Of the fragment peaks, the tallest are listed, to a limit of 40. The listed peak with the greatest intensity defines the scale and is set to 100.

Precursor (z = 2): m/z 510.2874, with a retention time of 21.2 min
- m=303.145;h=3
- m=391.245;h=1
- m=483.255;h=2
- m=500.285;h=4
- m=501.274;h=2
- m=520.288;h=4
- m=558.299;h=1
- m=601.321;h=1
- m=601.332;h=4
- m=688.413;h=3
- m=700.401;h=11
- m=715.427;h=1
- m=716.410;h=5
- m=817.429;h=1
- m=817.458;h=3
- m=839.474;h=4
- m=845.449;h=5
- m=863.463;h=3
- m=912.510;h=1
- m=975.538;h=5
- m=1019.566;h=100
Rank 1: YRVTPVER (prob. 0.99)
Theoretical neutral mass: 1018.5560 Da
Precursor mass error: +4.2 ppm
Bonds covered: 5 of 7
Protein match: Uncharacterized protein (D1632_10245, A0A3M7LCL7)
Location: 51-58
Stretches of unproven order: Y1-R2, P5-V6
Annotated peaks:
- m=303.145;h=3 = b2-NH3
- m=391.245;h=1 = a3
- m=483.255;h=2 = y4-NH3
- m=500.285;h=4 = y4
- m=501.274;h=2 = ?
- m=520.288;h=4 = b4
- m=558.299;h=1 = ?
- m=601.321;h=1 = ?
- m=601.332;h=4 = y5
- m=688.413;h=3 = a6
- m=700.401;h=11 = y6
- m=715.427;h=1 = ?
- m=716.410;h=5 = b6
- m=817.429;h=1 = ?
- m=817.458;h=3 = a7
- m=839.474;h=4 = y7-NH3
- m=845.449;h=5 = b7
- m=863.463;h=3 = ?
- m=912.510;h=1 = ?
- m=975.538;h=5 = ?
- m=1019.566;h=100 = precursor

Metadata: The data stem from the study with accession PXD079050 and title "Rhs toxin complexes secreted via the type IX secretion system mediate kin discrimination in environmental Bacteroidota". Material from Chryseobacterium nematophagum was analysed. Sample details: material: culture supernatant (secreted proteins); time: overnight culture; extract: TCA precipitation. Proteolytic enzyme: trypsin. The data come from timsTOF HT.